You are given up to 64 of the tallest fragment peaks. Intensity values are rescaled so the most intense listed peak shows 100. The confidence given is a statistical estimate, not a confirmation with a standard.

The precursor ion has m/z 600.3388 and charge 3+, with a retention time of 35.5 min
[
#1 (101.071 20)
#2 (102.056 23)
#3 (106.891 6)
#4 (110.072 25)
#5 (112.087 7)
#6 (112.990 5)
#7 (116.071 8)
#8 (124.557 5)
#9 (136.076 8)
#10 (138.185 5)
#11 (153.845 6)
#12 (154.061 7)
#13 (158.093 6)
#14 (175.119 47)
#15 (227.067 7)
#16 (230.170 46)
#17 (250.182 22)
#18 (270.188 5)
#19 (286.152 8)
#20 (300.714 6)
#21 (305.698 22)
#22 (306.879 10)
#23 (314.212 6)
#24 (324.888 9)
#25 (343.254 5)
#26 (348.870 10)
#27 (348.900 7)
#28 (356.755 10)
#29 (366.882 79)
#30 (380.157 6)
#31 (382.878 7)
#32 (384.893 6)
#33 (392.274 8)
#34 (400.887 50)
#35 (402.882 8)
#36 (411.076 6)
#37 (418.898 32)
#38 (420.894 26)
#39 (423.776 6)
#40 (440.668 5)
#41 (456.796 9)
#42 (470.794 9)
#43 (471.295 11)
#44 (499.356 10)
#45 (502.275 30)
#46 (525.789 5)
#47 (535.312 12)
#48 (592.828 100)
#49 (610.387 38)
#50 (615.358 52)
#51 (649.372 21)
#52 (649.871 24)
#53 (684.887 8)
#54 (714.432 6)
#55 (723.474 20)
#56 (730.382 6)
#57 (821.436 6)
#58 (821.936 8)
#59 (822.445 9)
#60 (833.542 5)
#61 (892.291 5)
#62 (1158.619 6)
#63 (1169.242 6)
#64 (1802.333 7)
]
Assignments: 175.119 = y(1)+; 502.275 = y(4)+; 615.358 = y(5)+; 730.382 = y(6)+; 343.254 = b(1)+; 499.356 = b(2)+; 250.182 = b(2)++; 314.212 = b(3)++; 470.794 = b(6)++; 535.312 = b(7)++; 592.828 = b(8)++; 649.372 = b(9)++; 684.887 = b(10)++; 158.093 = y(1)-NH3+; 286.152 = y(2)-NH3+; 610.387 = b(3)-NH3+; 305.698 = b(3)-NH3++; 723.474 = b(4)-NH3+; 101.071 = Imm-Q; 102.056 = Imm-E; 112.087 = Imm-R-NH3; 230.170 = whole tag; 649.871 = b(9)++ M+1
Peptide: [TMT6plex]-LRQLAEEDLAQQR (99%)
Theoretical neutral mass: 1797.9900 Da; Precursor mass error: +2.5 ppm; Share of listed intensity explained: 54%; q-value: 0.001; Source protein: Plectin (Plec, Q9QXS1); Organism: Mus musculus; Neutral mass: 1797.995 Da; Order not fixed by the main ion series: L4-E6

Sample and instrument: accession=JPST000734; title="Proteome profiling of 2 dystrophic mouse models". Sample from Mus musculus. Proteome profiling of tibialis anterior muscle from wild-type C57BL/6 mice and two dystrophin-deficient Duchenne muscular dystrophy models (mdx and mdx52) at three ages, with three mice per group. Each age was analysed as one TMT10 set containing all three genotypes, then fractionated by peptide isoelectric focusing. The sample: strain: C57BL/6 background; material: tibialis anterior muscle; health: mixed: healthy and Duchenne muscular dystrophy models; time: 80 weeks of age; multiplexed genotypes: wild type, mdx, mdx52 (3 mice each); fraction: IEF fraction 65. The digest was prepared with trypsin. Instrument: Q Exactive, HCD.